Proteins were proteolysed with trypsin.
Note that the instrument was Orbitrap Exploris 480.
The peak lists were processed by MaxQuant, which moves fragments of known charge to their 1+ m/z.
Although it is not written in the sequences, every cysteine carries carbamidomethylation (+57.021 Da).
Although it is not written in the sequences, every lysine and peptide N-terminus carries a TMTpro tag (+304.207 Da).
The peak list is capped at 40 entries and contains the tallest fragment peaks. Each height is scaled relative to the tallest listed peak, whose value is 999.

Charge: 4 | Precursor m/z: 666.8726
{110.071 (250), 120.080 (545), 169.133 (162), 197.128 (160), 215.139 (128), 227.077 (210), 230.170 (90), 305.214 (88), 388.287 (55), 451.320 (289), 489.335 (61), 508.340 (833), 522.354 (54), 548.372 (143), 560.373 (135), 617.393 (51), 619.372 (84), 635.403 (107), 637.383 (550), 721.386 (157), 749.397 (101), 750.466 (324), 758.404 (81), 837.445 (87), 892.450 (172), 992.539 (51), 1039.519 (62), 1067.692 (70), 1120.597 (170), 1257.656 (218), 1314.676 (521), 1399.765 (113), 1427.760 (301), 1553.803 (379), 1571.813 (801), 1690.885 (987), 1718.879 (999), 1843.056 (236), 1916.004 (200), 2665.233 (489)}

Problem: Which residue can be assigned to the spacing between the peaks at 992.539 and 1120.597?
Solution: Gap: 128.058 | Match: glutamine (Q) | Residue mass: 128.059

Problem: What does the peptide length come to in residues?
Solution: It has 20 residues.

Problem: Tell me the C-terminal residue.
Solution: It is lysine (K).

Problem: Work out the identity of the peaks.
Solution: y1 451.320, y2 508.340, y3 637.383, y4 750.466, b4 721.386, b7 992.539, b8 1120.597, b9 1257.656, b10 1314.676, b11 1427.760, b13 1571.813, b14 1718.879, y3-H2O 619.372, b13-H2O 1553.803, a11 1399.765, a14 1690.885, PV-CO internal 169.133, PV internal 197.128, immonium H 110.071, immonium F 120.080, cleaved tag 305.214

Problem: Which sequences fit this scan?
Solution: DVMALSAQHGISGFPVLEGK (prob. 99%)

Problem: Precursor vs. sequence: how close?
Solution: Calculation gives m/z 666.8723, hence an error of +0.4 ppm.

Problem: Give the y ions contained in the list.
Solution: y1, y2, y3 and y4.

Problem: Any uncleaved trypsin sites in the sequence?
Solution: Missed cleavages: none.